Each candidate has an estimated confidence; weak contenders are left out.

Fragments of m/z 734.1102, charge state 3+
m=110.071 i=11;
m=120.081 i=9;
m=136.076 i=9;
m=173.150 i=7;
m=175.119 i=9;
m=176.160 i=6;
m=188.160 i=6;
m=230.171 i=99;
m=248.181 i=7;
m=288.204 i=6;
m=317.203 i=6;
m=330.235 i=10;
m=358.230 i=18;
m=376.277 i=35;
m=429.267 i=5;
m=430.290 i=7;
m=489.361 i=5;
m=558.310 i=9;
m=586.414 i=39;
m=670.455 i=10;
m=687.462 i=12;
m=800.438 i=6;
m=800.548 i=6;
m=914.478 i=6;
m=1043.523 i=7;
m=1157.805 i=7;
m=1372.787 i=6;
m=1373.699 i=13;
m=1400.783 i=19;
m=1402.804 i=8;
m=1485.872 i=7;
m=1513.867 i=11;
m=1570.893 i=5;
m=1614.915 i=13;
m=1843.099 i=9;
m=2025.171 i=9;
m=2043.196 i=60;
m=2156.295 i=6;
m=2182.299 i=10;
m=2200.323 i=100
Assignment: (+229.16)-QAEELNEK(+229.16)LTPLK(+229.16)
Est. probability: 99%
Mods: a TMT 6/10/11-plex tag on the N-terminus, a TMT 6/10/11-plex tag on K8 and a TMT 6/10/11-plex tag on K13; Formula: C90[13C]12H173N20[15N]3O29; Theoretical neutral mass: 2199.3083 Da; Bond coverage: 11 of 12; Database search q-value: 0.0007; Protein: ATP-dependent DNA helicase Q1 (RECQL, P46063); Location: 502-514; Organism: Homo sapiens; Neutral mass: 2199.309 Da
Interpreted peaks: whole tag = 230.171 | a1+ = 330.235 | b1+ = 358.230 | y1+ = 376.277 | b2+ = 429.267 | y2+ = 489.361 | b3+ = 558.310 | y3+ = 586.414 | y4+ = 687.462 | b5+ = 800.438 | y5+ = 800.548 | b6+ = 914.478 | b7+ = 1043.523 | y6+ = 1157.805 | a8+ = 1372.787 | b8+ = 1400.783 | a9+ = 1485.872 | b9+ = 1513.867 | b10+ = 1614.915 | y12+ = 1843.099 | prec+ = 2200.323

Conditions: Organism(s): Homo sapiens. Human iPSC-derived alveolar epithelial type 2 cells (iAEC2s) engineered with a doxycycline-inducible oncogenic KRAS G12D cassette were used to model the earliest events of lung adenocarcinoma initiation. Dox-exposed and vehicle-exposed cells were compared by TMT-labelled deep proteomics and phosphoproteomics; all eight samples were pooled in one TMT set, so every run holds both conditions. Cleavage enzyme: trypsin. Instrument used: Q Exactive HF-X. The software merged each recognised isotope cluster into one peak at charge 1.